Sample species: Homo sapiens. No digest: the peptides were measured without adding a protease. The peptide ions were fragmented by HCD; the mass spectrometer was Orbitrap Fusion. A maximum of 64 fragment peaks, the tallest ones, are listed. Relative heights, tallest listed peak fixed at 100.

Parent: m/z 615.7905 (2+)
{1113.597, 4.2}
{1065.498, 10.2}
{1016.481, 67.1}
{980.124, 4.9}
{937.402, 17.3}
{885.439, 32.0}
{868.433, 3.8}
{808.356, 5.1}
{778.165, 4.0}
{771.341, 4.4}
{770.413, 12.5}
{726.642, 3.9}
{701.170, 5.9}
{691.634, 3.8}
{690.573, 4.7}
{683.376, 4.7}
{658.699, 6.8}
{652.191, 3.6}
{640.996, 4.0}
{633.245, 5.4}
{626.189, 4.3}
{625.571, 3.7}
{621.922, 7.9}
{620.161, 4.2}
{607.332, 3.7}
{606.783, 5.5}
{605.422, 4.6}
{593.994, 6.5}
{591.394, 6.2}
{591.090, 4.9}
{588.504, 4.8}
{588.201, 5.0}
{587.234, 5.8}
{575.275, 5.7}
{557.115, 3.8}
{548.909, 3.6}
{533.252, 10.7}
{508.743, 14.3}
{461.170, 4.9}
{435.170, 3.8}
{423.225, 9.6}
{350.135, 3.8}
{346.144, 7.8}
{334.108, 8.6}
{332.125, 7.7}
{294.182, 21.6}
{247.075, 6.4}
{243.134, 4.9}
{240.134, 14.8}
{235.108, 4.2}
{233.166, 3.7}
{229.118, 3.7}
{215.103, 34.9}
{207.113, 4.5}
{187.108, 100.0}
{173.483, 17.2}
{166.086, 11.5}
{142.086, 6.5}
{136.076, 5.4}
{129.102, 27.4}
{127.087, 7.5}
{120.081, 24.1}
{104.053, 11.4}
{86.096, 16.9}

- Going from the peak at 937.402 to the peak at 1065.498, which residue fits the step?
  That is a gap of 128.096, so it matches lysine (K) (residue mass 128.095).

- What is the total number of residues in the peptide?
  10 residues.

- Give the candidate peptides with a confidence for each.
  DVMDSFLEKF
Estimated probability: 0.99

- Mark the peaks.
  86.096: immonium L/I | 104.053: immonium M | 120.081: immonium F | 166.086: y1 | 187.108: a2 | 207.113: SF-CO internal | 215.103: b2 | 235.108: SF internal | 243.134: LE internal | 247.075: MD internal | 294.182: y2 | 332.125: DSF-H2O internal | 334.108: MDS internal | 346.144: b3 | 350.135: DSF internal | 423.225: y3 | 461.170: b4 | 508.743: y8^2+ | 533.252: b9^2+ | 606.783: prec-H2O^2+ | 683.376: y5 | 770.413: y6 | 808.356: b7 | 885.439: y7 | 937.402: b8 | 1016.481: y8 | 1065.498: b9

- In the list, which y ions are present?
  y1, y2, y3, y5, y6, y7 and y8.

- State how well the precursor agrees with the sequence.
  Using the theoretical m/z of 615.7892, one obtains an error of +2.1 ppm.

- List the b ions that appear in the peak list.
  b2, b3, b4, b7, b8 and b9.